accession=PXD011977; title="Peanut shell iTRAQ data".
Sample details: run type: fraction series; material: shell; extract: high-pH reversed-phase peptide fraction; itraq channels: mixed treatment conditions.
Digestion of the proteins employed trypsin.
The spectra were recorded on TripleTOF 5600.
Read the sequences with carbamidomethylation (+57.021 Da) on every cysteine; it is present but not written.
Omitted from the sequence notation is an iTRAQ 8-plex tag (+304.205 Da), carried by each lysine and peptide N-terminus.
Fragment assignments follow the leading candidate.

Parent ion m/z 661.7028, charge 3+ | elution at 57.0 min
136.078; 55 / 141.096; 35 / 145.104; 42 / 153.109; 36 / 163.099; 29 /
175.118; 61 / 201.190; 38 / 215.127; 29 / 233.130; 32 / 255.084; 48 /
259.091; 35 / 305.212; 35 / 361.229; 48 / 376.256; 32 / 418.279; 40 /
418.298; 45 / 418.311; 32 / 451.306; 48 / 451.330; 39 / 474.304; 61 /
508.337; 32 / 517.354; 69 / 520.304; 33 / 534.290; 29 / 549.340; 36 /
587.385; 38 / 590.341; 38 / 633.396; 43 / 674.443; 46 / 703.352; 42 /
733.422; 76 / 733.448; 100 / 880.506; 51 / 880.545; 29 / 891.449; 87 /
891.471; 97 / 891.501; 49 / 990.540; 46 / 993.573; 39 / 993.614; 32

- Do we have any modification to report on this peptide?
  No, nothing to report.

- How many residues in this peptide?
  Its length is 15 residues.

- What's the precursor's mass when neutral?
  It comes to 1982.087 Da, via (m/z − 1.00728) × 3.

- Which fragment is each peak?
  - y1 +R, 175.118
- y4 +LSV, 474.304
- y5 +I, 587.385
- y8 +GCS, 891.471
- y9 +V, 990.540
- b1 +I, 418.298
- b4 +VTD, 733.448
- b5 +F, 880.506
- b6 +L, 993.573
- whole tag, 305.212

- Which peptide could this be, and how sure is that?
  IVTDFLVGCSILSVR
Conf.: near certain, 99%
Competing matches: none close